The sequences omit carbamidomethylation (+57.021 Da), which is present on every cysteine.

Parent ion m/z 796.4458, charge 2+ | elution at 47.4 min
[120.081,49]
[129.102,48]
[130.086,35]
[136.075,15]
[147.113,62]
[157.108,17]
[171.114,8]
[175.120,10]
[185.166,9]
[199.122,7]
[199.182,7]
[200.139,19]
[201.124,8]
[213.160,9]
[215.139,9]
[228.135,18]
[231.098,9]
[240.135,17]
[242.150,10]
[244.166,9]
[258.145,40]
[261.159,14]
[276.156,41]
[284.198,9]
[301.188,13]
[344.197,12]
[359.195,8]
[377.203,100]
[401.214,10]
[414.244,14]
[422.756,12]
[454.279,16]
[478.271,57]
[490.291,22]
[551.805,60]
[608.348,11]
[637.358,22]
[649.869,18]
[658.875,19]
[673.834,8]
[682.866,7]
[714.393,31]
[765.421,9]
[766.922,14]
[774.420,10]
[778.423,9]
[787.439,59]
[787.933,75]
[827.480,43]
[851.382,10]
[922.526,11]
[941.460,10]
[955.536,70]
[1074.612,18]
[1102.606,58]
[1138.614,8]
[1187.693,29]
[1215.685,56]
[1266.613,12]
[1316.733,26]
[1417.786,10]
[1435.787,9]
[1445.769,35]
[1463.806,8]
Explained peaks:
mz,ion
147.113,y1 +K
276.156,y2 +E
377.203,y3 +T
490.291,y4 +I
637.358,y5 +F
765.421,y6 +Q
1138.614,y9 +PYL
1435.787,y12 +PLS
454.279,b4
714.393,b6 +PY
827.480,b7 +L
414.244,b7(2+)
955.536,b8 +Q
478.271,b8(2+)
1102.606,b9 +F
551.805,b9(2+)
1215.685,b10 +I
608.348,b10(2+)
1316.733,b11 +T
658.875,b11(2+)
1445.769,b12 +E
129.102,y1-18
130.086,y1-17
258.145,y2-18
359.195,y3-18
1417.786,y12-18
649.869,b11-18(2+)
1074.612,a9
1187.693,a10
787.439,parent-18(2+)
787.933,parent-17(2+)
201.124,internal LS
215.139,internal IT
231.098,internal TE
242.150,internal LQ
261.159,internal FI
120.081,imm F
136.075,imm Y
Hits:
1) RPLSPYLQFITEK, 99%
Modifications: none
Molecular formula: C75H118N18O20
Calculated mass: 1590.8770 Da
Precursor error: +0.0 ppm
Bond coverage: 9 of 12
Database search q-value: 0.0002
Taxon: Psylliodes chrysocephalus
Measured neutral mass: 1590.877 Da
Order not fixed by the main ion series: P2-S4, P5-Y6

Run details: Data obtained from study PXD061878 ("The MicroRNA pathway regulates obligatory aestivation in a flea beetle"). Sample organism: Psylliodes chrysocephalus. Recorded for this sample: material: whole body, adult females (pool of 4). Digestion was done with trypsin. Mass spectrometer: Q Exactive. Fragmentation method: HCD.